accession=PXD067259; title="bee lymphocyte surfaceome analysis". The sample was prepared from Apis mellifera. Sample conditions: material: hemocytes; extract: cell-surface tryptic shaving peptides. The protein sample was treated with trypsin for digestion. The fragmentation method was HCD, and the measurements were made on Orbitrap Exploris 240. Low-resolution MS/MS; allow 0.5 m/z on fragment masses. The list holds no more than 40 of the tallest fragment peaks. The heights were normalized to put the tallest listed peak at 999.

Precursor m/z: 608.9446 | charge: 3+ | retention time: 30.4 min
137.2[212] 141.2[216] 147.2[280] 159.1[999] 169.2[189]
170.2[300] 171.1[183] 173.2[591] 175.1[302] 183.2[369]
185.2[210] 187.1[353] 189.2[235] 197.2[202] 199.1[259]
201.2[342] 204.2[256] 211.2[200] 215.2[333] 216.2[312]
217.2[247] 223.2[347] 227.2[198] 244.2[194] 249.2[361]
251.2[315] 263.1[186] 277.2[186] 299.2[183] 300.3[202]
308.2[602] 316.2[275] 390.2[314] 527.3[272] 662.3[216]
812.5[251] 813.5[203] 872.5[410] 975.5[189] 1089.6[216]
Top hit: SGYIWENYGDIHGEGK (99%)
PTMs: none; Monoisotopic mass: 1823.8115 Da; Precursor error: +0.3 ppm; Intensity explained: 36%; Bond coverage: 9 of 15; Protein: Mannosyl-oligosaccharide glucosidase (LOC411730, A0A7M7GMC9); Protein positions: 774-789; Organism: Apis mellifera; Neutral mass: 1823.812 Da; Residues whose order the peaks leave open: S1-Y3, W5-E6, G9-I11, G13-E14
Explained peaks: {"147.2": "y1", "204.2": "y2", "390.2": "y4", "527.3": "y5", "812.5": "y8", "975.5": "y9", "1089.6": "y10", "308.2": "b3", "211.2": "b4(2+)", "187.1": "y2-NH3", "316.2": "y3-NH3", "159.1": "W immonium"}